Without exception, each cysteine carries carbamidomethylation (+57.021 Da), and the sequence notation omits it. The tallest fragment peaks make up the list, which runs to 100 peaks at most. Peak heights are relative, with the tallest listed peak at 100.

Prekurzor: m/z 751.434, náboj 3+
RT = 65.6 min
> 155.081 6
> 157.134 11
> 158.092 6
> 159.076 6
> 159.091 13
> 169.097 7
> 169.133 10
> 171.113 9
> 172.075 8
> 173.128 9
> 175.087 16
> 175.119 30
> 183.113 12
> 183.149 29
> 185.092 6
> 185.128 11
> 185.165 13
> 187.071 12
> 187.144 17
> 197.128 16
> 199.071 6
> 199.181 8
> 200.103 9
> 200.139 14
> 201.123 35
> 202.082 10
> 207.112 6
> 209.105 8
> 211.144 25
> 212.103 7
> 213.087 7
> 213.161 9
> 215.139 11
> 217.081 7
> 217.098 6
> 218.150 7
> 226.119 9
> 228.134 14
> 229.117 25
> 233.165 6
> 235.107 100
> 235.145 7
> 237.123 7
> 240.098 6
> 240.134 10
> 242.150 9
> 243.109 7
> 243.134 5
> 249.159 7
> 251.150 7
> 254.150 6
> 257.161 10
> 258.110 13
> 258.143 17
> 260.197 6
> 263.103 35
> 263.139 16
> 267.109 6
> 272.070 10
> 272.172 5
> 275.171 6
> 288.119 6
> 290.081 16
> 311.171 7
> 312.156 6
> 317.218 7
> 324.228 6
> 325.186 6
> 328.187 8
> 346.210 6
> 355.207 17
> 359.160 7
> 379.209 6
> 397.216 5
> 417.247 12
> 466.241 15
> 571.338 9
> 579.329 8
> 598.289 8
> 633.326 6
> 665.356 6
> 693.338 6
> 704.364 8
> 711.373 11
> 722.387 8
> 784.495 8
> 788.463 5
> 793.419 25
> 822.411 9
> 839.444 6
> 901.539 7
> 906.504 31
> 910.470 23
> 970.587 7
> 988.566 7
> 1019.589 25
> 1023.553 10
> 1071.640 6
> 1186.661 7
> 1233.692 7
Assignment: DLVLSHGALLPLLAQLNEHAK
Probability: 50%
Alternatives: DLVLSHGALIPLLAQLNEHAK (50%)
The sequence fits with Ile and with Leu.
Neutral mass: 2251.280 Da
Marked peaks (top candidate): {"200.139": "y2-18", "201.123": "a2", "218.150": "y2", "229.117": "b2", "242.150": "internal-GAL", "324.228": "internal-LLP", "328.187": "b3", "355.207": "y3", "379.209": "internal-HGAL", "397.216": "b8^2+", "466.241": "y4-18", "598.289": "y5", "665.356": "b6", "704.364": "b7-18", "711.373": "y6", "722.387": "b7", "793.419": "b8", "822.411": "y7-17", "839.444": "y7", "906.504": "b9", "910.470": "y8", "1019.589": "b10", "1023.553": "y9", "1233.692": "y11"}

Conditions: The enzyme used for digestion was trypsin. Fragmentation: HCD.